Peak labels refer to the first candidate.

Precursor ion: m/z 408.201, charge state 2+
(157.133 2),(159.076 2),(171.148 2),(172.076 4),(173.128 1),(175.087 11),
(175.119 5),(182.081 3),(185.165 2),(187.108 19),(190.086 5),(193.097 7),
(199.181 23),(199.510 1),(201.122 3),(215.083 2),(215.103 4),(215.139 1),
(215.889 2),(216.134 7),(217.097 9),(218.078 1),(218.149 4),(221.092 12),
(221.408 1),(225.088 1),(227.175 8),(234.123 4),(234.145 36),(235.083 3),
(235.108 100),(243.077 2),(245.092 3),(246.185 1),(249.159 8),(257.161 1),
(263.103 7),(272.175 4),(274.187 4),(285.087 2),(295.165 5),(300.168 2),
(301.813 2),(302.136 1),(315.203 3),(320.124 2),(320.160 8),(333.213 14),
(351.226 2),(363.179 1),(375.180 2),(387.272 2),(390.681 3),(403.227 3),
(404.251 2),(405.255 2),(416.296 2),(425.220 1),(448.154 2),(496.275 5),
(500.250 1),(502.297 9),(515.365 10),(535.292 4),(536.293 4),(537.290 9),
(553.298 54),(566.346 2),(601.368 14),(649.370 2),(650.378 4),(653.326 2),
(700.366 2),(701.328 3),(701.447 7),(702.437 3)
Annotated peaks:
y2 +SK 234.145
y3 +V 333.213
y4 +Y 496.275
y5 +G 553.298
y6 +F 700.366
b2 +DF 263.103
b3 +G 320.124
y2-H2O 216.134
y3-H2O 315.203
y5-H2O 535.292
b2-H2O 245.092
a2 235.108
int(VS) 187.108
int(GY-CO) 193.097
int(GY) 221.092
int(GYV) 320.160
Ranking:
1. DFGYVSK (secure)
PTMs: none
Calculated monoisotopic mass: 814.3861 Da
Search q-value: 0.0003
Species: Aquifex aeolicus
Measured neutral mass: 814.387 Da
Order taken from the database: S6-K7

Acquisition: The sample was prepared from Aquifex aeolicus. Recorded for this sample: strain: VF5; material: cells; medium: SME mineral medium with H2/CO2 and thiosulfate; time: late exponential phase; extract: soluble fraction. Proteins were proteolysed with trypsin. Acquisition details: instrument Q Exactive, fragmentation HCD.